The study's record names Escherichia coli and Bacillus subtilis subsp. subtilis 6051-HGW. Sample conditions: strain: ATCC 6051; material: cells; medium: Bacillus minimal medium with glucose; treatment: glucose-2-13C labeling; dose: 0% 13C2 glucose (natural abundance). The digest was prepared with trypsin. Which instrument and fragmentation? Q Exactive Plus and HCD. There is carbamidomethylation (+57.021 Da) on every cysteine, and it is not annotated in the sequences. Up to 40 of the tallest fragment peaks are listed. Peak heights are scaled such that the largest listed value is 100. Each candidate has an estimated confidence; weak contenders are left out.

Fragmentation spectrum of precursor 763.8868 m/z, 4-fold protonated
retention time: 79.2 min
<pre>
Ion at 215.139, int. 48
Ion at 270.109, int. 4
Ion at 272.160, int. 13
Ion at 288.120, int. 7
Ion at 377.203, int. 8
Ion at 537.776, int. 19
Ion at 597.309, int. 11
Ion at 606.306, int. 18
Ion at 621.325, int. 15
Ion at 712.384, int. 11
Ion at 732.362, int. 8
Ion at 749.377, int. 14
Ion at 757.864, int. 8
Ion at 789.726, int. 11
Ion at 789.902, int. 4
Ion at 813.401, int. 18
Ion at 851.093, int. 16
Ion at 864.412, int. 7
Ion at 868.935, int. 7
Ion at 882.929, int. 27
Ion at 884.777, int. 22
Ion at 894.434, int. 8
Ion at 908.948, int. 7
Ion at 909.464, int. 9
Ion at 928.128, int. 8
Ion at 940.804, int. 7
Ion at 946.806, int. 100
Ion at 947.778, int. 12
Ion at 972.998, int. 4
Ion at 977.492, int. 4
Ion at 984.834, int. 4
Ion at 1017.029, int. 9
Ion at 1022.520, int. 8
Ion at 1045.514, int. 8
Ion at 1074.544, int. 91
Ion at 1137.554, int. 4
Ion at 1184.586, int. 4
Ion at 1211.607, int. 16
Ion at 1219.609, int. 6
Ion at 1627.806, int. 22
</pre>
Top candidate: TLGETIAGHEVKDYDVIHPLDQPFTEK (confidence 99%)
PTMs: none
Mass error: -0.3 ppm
Matched intensity: 78%
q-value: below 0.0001
Precursor neutral mass: 3051.518 Da
Peak labels:
377.203 → y3
621.325 → y5
749.377 → y6
864.412 → y7
977.492 → y8
1074.544 → y9
537.776 → y9(2+)
1211.607 → y10
606.306 → y10(2+)
712.384 → y12(2+)
908.948 → y15(2+)
972.998 → y16(2+)
1022.520 → y17(2+)
789.726 → y20(3+)
1219.609 → y21(2+)
813.401 → y21(3+)
851.093 → y22(3+)
884.777 → y23(3+)
946.806 → y25(3+)
215.139 → b2
272.160 → b3
732.362 → y6-NH3
597.309 → y10-H2O(2+)
270.109 → internal GET-H2O
288.120 → internal GET